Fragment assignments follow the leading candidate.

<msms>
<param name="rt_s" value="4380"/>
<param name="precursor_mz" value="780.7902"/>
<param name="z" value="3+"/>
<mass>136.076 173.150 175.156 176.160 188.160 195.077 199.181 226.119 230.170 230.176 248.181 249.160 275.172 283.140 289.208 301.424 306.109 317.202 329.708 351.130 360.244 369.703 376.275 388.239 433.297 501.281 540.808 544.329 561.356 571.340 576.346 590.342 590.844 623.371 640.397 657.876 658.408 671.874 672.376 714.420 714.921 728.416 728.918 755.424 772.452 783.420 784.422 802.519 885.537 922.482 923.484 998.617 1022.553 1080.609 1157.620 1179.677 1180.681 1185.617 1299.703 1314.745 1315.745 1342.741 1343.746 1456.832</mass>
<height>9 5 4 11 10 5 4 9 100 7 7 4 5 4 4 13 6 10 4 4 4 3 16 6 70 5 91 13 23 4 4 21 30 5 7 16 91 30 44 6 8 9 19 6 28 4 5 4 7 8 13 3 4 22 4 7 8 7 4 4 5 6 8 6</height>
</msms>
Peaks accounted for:
136.08 Imm-Y
226.12 int(PQ)
230.17 whole tag
283.14 int(PQG)
289.21 a1
317.20 b1
329.71 y4^2+
360.24 a2
376.28 y1
388.24 b2
433.30 y2
540.81 b6^2+
544.33 y3-NH3
561.36 y3
590.34 b7^2+
590.84 b7^2+ isotope
640.40 y4-H2O
658.41 y4
671.87 b8^2+
672.38 b8^2+ isotope
728.42 b9^2+
755.42 y5-NH3
772.45 y5
802.52 b4
885.54 y6
998.62 y7
1080.61 b6
1179.68 b7
1180.68 b7 isotope
1314.75 a8
1315.75 a8 isotope
1342.74 b8
1343.75 b8 isotope
Call: [TMT6plex]-SAGK[TMT6plex]YDVYLINPQGK[TMT6plex] - confident, 99%
Elemental formula: C99[13C]12H177N22[15N]3O29 | Mass error: +1.3 ppm | Matched intensity: 77% | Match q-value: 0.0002 | Source protein: Methyl-CpG-binding protein 2 (Mecp2, Q9Z2D6) | Taxon: Mus musculus | Neutral mass: 2339.349 Da

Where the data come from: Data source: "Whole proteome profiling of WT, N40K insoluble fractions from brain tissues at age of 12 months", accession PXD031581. Source organism: Mus musculus. Conditions of this sample: run type: fraction series; material: hippocampus; time: 12 months of age; extract: RIPA-insoluble fraction (8 M urea, 2% SDS); tmt mix: wild type and N40K transgenic; fraction: 25. Proteolysis was carried out with trypsin. The spectra come from Q Exactive HF, and fragmentation was by HCD.